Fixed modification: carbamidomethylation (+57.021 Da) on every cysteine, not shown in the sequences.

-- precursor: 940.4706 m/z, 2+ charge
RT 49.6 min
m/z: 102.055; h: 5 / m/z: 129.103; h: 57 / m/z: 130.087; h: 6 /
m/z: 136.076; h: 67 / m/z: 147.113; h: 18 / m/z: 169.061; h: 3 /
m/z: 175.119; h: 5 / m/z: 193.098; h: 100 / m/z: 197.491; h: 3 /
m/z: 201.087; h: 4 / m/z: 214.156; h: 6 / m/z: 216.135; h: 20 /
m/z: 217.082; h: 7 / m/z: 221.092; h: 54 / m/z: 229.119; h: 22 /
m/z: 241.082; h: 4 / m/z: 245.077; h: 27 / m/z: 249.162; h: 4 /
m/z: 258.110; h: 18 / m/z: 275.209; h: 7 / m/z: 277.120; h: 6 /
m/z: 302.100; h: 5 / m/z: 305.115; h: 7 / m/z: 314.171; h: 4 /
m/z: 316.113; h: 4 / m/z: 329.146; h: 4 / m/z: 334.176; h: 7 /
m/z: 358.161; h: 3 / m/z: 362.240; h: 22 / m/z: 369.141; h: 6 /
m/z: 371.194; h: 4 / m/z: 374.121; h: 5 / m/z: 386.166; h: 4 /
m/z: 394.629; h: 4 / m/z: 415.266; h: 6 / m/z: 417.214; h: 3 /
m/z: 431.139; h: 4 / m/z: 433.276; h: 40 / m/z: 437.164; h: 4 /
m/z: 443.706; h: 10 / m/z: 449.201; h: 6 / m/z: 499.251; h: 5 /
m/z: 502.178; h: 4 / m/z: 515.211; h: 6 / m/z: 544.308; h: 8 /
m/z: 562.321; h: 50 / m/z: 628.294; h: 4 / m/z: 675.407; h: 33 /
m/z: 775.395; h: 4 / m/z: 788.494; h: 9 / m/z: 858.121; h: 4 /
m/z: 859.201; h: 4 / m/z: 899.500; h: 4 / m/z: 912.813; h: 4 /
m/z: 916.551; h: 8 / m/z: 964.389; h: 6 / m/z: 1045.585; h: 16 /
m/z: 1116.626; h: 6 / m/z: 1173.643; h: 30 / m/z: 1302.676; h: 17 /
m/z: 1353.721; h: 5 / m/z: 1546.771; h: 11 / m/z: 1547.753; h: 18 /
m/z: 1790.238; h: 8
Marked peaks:
147.11: y1
275.21: y2
362.24: y3
433.28: y4
562.32: y5
675.41: y6
788.49: y7
916.55: y8
1045.59: y9
1116.63: y10
1173.64: y11
1302.68: y12
1546.77: y14
221.09: b2
334.18: b3
449.20: b4
964.39: b9
129.10: y1-H2O
130.09: y1-NH3
415.27: y4-H2O
544.31: y5-H2O
193.10: a2
201.09: int(AE)
216.14: int(SK)
217.08: int(DE-CO)
229.12: int(ID)
245.08: int(DE)
258.11: int(EQ)
314.17: int(IEA)
316.11: int(EEG)
329.15: int(AEQ)
358.16: int(IDE)
371.19: int(EQI)
374.12: int(DEE)
386.17: int(GAEQ)
431.14: int(DEEG)
102.06: imm E
136.08: imm Y
Interpretation: GYIDEEGAEQIIEASKK, confident
Molecular formula: C81H130N20O31
Calculated mass: 1878.9211 Da
Precursor mass error: +3.0 ppm
Matched intensity: 84%
Neutral mass: 1878.927 Da

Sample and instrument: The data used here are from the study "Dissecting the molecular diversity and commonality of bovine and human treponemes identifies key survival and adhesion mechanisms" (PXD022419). Sample conditions: material: cell pellet. Protein digestion was performed with trypsin. Source instrument: Q Exactive.